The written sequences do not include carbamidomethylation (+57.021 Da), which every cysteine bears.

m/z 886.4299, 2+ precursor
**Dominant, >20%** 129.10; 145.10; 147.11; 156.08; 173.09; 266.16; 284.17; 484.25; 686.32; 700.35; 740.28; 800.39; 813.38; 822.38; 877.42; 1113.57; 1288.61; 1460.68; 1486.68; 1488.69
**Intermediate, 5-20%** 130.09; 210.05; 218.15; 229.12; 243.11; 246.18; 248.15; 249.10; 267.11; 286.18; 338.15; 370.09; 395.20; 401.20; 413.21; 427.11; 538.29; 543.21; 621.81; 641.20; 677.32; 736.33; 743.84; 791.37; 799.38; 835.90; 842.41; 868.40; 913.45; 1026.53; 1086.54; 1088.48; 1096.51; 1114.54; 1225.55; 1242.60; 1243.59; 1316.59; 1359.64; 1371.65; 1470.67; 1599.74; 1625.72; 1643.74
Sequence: TALDEESIARSDAEHK [firm]
Calculated mass: 1770.8384 Da
Cleavages seen: 14 of 15
Protein's organism: Caenorhabditis elegans
Precursor neutral mass: 1770.845 Da
Residues whose order the peaks leave open: S11-D12
Ions assigned: 129.10 [y(1)-H2O] | 130.09 [y(1)-NH3] | 145.10 [a(2)] | 147.11 [y(1)] | 173.09 [b(2)] | 229.12 [internal LD] | 249.10 [internal EH-H2O] | 266.16 [y(2)-H2O] | 267.11 [internal EH] | 284.17 [y(2)] | 286.18 [b(3)] | 338.15 [internal AEH] | 395.20 [y(3)-H2O] | 401.20 [b(4)] | 413.21 [y(3)] | 484.25 [y(4)] | 621.81 [y(11)^2] | 677.32 [y(12)-H2O^2] | 686.32 [y(12)^2] | 736.33 [b(14)-NH3^2] | 743.84 [y(13)^2] | 791.37 [y(14)-H2O^2] | 800.39 [y(14)^2] | 813.38 [b(15)^2] | 835.90 [y(15)^2] | 842.41 [y(7)] | 877.42 [precursor-H2O^2] | 913.45 [y(8)] | 1026.53 [y(9)] | 1086.54 [b(10)] | 1113.57 [y(10)] | 1242.60 [y(11)] | 1288.61 [b(12)] | 1359.64 [b(13)] | 1371.65 [y(12)] | 1460.68 [a(14)] | 1470.67 [b(14)-H2O] | 1486.68 [y(13)] | 1488.69 [b(14)] | 1599.74 [y(14)] | 1625.72 [b(15)]

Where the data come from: Species in the dataset: Caenorhabditis elegans and Homo sapiens. Peptides were generated by digestion with trypsin. Spectra from Q Exactive HF, fragmentation method HCD.